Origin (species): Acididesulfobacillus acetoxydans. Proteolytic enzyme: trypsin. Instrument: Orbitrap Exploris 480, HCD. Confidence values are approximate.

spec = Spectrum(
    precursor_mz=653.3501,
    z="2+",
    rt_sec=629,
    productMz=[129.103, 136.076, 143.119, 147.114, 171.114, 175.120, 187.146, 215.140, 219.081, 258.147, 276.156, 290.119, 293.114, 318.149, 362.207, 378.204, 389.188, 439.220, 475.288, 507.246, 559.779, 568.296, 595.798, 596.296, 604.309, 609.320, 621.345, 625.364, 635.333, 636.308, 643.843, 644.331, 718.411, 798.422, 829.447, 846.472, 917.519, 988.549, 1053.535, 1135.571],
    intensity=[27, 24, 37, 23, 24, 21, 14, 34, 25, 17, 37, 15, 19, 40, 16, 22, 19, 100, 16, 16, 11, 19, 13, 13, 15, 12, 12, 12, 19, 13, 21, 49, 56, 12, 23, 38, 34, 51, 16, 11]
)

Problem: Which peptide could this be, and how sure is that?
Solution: AVM(ox)AAQGSVLTNK
P(correct): 99%

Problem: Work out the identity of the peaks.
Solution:
y1-18 129.103
a2 143.119
y1 147.114
b2 171.114
int(LT-28) 187.146
int(LT) 215.140
int(M(ox)A) 219.081
int(M(ox)AA) 290.119
b3 318.149
y3 362.207
b4 389.188
y4 475.288
y11-17^2 559.779
y11^2 568.296
y12-17^2 609.320
y7 718.411
y8-17 829.447
y8 846.472
y9 917.519
y10 988.549
y11 1135.571

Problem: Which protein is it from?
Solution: Serine hydroxymethyltransferase (glyA, A0A8S0W6D0), residues 42 to 54.